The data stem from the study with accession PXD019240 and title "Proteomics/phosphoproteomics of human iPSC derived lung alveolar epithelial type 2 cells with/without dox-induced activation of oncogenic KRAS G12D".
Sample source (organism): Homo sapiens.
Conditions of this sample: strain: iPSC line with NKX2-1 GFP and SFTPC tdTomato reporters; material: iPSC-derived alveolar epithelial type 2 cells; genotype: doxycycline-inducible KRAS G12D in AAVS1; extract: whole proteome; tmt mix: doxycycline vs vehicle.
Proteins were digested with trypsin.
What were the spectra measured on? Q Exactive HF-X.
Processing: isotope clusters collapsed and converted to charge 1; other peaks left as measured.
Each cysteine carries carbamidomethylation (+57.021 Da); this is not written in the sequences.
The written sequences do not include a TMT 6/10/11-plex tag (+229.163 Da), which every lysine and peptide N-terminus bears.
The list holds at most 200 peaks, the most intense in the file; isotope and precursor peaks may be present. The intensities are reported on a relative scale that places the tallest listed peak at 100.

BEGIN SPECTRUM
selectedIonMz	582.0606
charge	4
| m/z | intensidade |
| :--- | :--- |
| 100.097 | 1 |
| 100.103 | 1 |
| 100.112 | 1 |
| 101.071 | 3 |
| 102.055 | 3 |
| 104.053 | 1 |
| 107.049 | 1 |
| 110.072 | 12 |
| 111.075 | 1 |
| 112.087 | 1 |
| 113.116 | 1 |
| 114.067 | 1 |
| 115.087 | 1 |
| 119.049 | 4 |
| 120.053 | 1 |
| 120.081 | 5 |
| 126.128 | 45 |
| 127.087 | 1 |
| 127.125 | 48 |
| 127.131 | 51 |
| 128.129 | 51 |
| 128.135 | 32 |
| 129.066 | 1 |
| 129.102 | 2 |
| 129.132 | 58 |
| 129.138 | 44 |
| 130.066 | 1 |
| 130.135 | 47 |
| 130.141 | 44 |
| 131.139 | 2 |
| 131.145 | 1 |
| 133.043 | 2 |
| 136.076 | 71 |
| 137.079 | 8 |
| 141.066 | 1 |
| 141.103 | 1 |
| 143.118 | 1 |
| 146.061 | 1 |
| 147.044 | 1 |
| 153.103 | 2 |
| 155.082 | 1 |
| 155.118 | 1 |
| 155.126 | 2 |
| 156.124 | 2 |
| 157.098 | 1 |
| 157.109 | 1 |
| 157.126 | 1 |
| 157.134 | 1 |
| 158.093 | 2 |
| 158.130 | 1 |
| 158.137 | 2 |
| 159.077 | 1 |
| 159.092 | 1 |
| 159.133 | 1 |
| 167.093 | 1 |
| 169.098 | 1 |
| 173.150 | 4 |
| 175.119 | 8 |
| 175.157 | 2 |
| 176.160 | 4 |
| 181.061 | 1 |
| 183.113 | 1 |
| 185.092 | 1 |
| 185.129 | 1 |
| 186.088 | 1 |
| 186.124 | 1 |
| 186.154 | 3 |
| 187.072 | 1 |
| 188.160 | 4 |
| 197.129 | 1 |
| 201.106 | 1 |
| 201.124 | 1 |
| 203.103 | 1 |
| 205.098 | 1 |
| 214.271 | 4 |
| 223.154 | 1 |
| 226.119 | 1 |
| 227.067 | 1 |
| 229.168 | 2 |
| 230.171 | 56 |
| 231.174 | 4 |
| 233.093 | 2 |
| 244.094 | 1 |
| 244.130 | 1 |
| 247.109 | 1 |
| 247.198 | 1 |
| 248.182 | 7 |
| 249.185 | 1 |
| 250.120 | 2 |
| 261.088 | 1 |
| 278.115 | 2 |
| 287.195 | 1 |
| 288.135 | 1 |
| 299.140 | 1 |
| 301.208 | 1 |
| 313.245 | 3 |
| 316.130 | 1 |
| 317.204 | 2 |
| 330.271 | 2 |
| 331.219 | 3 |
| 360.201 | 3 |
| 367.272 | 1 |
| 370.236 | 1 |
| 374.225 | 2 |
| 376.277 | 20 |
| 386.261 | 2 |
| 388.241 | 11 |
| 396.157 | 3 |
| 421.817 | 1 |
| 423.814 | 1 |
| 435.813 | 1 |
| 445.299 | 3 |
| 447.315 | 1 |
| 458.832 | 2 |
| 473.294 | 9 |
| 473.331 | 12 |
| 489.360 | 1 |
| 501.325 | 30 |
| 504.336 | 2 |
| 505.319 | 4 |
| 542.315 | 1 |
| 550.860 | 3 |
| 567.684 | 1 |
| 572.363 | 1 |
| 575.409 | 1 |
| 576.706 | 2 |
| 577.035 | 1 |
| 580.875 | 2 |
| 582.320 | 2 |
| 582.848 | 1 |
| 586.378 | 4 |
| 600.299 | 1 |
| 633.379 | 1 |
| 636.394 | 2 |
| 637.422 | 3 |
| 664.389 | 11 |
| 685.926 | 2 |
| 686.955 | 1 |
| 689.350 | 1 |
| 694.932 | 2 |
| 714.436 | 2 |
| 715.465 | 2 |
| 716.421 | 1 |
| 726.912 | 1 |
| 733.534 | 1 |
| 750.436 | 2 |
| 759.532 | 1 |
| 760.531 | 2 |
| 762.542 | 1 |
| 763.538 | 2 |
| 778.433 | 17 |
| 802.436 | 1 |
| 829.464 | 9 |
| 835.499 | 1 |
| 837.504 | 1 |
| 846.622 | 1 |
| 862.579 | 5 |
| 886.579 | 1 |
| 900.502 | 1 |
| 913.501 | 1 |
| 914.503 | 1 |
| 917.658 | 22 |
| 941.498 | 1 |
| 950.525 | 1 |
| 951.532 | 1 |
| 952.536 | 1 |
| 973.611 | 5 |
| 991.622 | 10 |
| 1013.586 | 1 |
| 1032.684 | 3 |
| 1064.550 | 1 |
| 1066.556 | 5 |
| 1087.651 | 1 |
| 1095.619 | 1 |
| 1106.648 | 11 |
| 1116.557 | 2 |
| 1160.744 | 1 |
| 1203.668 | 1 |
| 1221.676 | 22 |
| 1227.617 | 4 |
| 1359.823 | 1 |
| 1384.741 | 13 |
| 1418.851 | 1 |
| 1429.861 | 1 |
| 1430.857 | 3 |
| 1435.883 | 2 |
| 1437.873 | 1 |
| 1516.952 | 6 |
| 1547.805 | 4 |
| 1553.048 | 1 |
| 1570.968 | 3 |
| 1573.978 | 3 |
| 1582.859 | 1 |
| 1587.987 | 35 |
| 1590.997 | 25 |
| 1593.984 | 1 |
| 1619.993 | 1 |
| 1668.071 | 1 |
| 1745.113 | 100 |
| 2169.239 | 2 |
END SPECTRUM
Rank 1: TGLYNYYDDEKEK
Probability correct: 99%
Modifications: only the fixed ones
Formula: C97[13C]12H164N19[15N]3O33
Intensity explained: 63%
Backbone bonds with an ion: 12 of 12
Organism: Homo sapiens
Observed mass: 2324.213 Da
Order not fixed by the main ion series: none
Fragment assignments: 376.277: y1, 505.319: y2, 862.579: y3, 991.622: y4, 1106.648: y5, 1221.676: y6, 1384.741: y7, 1547.805: y8, 331.219: b1, 388.241: b2, 501.325: b3, 664.389: b4, 778.433: b5, 941.498: b6, 973.611: y4-H2O, 1203.668: y6-H2O, 473.331: a3, 636.394: a4, 750.436: a5, 913.501: a6, 102.055: imm(E), 136.076: imm(Y), 230.171: tag ion, 126.128: tag reporter, 127.125: tag reporter, 127.131: tag reporter, 128.129: tag reporter, 128.135: tag reporter, 129.132: tag reporter, 129.138: tag reporter, 130.135: tag reporter, 130.141: tag reporter, 131.139: tag reporter, 131.145: tag reporter, 137.079: imm(Y) isotope, 231.174: tag ion isotope, 914.503: a6 isotope